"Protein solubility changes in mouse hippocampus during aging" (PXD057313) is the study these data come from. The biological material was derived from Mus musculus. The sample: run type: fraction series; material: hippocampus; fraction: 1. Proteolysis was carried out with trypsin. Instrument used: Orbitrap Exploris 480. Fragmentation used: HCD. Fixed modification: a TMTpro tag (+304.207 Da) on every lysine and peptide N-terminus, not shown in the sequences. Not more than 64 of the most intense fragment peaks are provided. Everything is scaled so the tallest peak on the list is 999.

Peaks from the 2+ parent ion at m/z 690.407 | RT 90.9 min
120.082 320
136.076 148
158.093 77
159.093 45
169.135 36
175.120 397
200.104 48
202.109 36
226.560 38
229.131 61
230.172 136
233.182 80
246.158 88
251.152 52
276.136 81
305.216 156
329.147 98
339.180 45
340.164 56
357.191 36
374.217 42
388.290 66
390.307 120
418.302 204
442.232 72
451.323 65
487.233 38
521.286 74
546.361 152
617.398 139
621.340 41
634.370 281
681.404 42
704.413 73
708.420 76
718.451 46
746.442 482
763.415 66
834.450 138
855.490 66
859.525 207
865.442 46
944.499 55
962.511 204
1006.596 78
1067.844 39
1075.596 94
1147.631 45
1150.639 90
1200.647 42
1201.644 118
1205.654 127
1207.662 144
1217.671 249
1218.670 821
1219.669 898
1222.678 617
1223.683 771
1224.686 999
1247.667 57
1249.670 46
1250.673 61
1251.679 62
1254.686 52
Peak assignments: 175.12 y(1); 246.16 y(2); 374.22 y(3); 521.29 y(4); 634.37 y(5); 763.42 y(6); 834.45 y(7); 962.51 y(8); 418.30 b(1); 546.36 b(2); 617.40 b(3); 746.44 b(4); 859.53 b(5); 1006.60 b(6); 158.09 y(1)-NH3; 229.13 y(2)-NH3; 357.19 y(3)-NH3; 944.50 y(8)-H2O; 390.31 a(1); 718.45 a(4); 681.40 precursor-H2O^2; 329.15 int(QAE); 442.23 int(QAEI); 120.08 imm(F); 305.22 cleaved tag
Proposed sequence: LQAEIFQAR
Probability correct: 99%
Mods: only the fixed ones; Molecular formula: C56[13C]7H103N15[15N]2O17; Matched intensity: 35%; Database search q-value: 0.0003; From protein: Apolipoprotein E (Apoe, P08226); Location: 262-270